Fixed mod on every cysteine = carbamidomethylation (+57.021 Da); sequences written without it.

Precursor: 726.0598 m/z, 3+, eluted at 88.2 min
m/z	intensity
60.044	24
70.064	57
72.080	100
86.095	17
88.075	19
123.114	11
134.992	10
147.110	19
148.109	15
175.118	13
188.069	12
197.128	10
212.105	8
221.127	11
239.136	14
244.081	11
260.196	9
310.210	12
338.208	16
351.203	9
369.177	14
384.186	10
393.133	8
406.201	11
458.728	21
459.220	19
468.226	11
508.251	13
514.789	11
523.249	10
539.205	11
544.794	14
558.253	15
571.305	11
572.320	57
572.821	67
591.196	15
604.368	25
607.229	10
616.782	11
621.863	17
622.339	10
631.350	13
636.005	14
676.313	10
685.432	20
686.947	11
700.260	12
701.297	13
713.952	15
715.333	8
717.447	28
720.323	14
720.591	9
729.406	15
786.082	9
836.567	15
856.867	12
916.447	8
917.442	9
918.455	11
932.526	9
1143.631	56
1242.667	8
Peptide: TFDNELLTVPNSQLTSGVIK
Confidence in the match: 0.90
Mods: none; Molecular formula: C96H158N24O33; Matched intensity: 51%; Bonds covered: 9 of 19; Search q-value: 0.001; Precursor neutral mass: 2175.158 Da
What each peak is: 60.044 (imm. S) | 70.064 (imm. P) | 72.080 (imm. V) | 86.095 (imm. L/I) | 147.110 (y1) | 197.128 (internal VP) | 221.127 (a2) | 260.196 (y2) | 514.789 (y10-H2O++) | 572.320 (y11++) | 572.821 (y11++ isotope) | 604.368 (y6) | 607.229 (b5) | 621.863 (y12++) | 717.447 (y7) | 720.323 (b6) | 916.447 (b8-H2O) | 917.442 (b8-NH3) | 932.526 (y9) | 1143.631 (y11)

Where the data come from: The sample comes from Haloferax mediterranei ATCC 33500. Experimental condition: strain: R-4 (ATCC 33500); material: membrane fraction (detergent micelles); genotype: wild type; treatment: anaerobic with 50 mM nitrate (denitrifying); time: 6 days anaerobic incubation; medium: 20% salt water with 0.5% yeast extract; extract: Triton X-100 solubilised membrane proteins; method: reversed-phase peptide LC, positive ESI QTOF, Auto MS/MS. Proteolytic enzyme: trypsin. Fragmentation type: CID.